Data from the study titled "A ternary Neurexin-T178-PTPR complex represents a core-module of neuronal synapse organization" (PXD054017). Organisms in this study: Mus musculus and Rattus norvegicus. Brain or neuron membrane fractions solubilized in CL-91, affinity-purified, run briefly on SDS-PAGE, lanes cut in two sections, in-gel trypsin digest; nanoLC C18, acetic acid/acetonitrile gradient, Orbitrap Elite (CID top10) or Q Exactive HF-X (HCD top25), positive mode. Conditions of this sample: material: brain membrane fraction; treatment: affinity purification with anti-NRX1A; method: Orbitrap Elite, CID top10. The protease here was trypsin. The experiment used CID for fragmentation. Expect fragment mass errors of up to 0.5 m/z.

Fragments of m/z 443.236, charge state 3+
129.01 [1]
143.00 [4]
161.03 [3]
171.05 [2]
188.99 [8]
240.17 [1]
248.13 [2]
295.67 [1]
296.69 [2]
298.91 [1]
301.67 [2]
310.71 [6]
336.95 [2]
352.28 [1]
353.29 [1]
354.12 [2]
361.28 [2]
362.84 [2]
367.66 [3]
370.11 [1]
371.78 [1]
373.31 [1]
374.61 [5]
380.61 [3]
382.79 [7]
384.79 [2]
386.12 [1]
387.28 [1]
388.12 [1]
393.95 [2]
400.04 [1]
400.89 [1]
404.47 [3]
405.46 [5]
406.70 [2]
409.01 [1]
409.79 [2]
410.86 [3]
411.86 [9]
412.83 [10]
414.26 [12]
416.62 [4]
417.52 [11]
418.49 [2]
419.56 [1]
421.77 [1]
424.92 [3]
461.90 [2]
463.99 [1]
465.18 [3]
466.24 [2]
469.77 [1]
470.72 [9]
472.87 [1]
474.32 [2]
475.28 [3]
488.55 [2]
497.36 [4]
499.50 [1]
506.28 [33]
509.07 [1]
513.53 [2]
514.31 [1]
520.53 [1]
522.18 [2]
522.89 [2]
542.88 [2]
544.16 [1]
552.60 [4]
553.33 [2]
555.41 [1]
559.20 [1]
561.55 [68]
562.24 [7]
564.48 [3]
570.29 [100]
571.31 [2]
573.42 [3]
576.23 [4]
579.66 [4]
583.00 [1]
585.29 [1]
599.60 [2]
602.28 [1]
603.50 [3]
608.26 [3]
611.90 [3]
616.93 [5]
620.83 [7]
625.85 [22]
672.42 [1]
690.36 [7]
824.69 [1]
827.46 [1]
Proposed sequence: STQALHNTNLTK (near certain)
Mods: none; Molecular formula: C55H94N18O20; Explained intensity: 38%; Cleavages seen: 6 of 11; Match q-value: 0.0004; Observed mass: 1326.686 Da; Residues the ladder does not order: L5-H6, T8-K12
Labelled peaks: y5 = 576.23, y6 = 690.36, y8++ = 470.72, y9++ = 506.28, y10++ = 570.29, y11++ = 620.83, b2 = 188.99, a2 = 161.03, y7++ or y11+++ = 414.26